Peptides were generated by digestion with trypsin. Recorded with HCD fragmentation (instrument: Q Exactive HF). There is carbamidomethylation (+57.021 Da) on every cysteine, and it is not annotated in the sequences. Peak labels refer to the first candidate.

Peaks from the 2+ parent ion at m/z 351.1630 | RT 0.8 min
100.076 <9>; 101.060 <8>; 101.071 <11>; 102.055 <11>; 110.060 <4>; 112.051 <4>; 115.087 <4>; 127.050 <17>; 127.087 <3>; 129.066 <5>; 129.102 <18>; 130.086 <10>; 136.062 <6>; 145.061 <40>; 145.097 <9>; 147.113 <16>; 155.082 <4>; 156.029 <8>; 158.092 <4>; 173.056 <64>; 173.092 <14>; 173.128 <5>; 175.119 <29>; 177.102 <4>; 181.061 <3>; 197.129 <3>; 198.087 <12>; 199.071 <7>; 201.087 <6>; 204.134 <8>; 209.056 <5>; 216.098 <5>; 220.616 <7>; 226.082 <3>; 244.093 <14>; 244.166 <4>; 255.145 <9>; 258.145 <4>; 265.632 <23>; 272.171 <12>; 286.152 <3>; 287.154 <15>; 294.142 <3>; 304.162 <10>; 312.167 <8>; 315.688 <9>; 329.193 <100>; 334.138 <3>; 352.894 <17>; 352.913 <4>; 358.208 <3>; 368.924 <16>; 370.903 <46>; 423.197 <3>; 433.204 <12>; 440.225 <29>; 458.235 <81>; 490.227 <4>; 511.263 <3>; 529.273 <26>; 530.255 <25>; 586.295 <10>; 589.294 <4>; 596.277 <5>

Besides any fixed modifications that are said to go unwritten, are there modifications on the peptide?
No modification to report.

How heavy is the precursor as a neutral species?
700.311 Da; that is (m/z − 1.00728) times 2.

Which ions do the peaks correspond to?
175.119 (y1) | 272.171 (y2) | 329.193 (y3) | 458.235 (y4) | 529.273 (y5) | 586.295 (y6) | 173.056 (b2) | 244.093 (b3) | 158.092 (y1-NH3) | 255.145 (y2-NH3) | 312.167 (y3-NH3) | 440.225 (y4-H2O) | 220.616 (y4-H2O^2) | 511.263 (y5-H2O) | 226.082 (b3-H2O) | 145.061 (a2) | 216.098 (a3) | 101.071 (GA-CO internal) | 127.087 (GP-CO internal) | 129.066 (GA internal) | 155.082 (GP internal) | 173.092 (AE-CO internal) | 201.087 (AE internal) | 102.055 (imm(E))

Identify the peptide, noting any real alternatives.
DGAEGPR - 99%

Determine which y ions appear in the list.
y1, y2, y3, y4, y5 and y6.

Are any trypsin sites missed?
None.